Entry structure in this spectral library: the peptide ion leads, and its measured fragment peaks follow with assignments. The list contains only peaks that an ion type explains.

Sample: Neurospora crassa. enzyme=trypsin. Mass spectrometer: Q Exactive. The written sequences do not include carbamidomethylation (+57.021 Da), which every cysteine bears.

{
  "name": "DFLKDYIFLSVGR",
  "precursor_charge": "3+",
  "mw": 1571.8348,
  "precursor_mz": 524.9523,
  "peak_mz": [120.081,418.242,531.326,678.394,175.119,235.108,660.388,782.374,263.103,619.310,331.209,215.114,233.165,158.093,232.140,520.277,244.130,136.076,601.299,895.457,392.181,242.187,279.098,754.379,261.160,407.192,513.317,314.183,357.215,201.124,112.087],
  "height": [100,72,38,28,26,18,16,14,13,12,12,11,10,9,9,8,6,5,5,5,5,5,4,4,4,4,3,3,3,3,3],
  "annotation": ["immonium F","y(4)","y(5)","y(6)","y(1)","a(2)","y(6)-H2O","b(6)","b(2)","b(5)","y(3)","y(2)-NH3","internal FL-CO","y(1)-NH3","y(2)","internal LKDY","b(4)-NH3 2+","immonium Y","b(5)-H2O","b(7)","internal DYI","internal LK","internal DY","a(6)","internal FL","internal KDY","y(5)-H2O","y(3)-NH3","internal LKD","internal LS","immonium R-NH3"]
}
Chance of being right: 99%